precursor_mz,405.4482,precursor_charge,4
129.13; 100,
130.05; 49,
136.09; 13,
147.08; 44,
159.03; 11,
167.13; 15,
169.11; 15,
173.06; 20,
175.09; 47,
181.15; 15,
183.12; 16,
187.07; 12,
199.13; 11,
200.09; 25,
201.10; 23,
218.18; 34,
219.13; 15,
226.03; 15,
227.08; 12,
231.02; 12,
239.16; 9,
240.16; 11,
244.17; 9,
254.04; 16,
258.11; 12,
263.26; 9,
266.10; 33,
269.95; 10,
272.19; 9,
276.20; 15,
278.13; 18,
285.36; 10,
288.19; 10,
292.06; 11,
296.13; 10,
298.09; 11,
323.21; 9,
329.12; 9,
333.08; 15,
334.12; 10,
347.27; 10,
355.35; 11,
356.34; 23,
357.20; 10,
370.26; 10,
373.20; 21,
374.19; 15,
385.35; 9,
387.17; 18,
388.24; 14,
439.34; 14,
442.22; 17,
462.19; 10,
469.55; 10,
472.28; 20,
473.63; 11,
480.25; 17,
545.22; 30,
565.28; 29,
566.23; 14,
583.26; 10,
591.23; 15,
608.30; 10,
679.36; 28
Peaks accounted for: 147.08 is y1 +K, 276.20 is y2 +E, 373.20 is y3 +P, 583.26 is b5, 129.13 is y1-H2O, 442.22 is y4-H3PO4
Rank 1: EDIKPPAEAKS[Phospho]PEK
Probability: 99%
Modified residues: phosphorylation on S11; Mass error: -0.9 ppm; Cleavages seen: 4 of 13; Organism: Mus musculus

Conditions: The biological material was derived from Mus musculus. Measured on Orbitrap Fusion Lumos. Expect fragment mass errors of up to 0.5 m/z.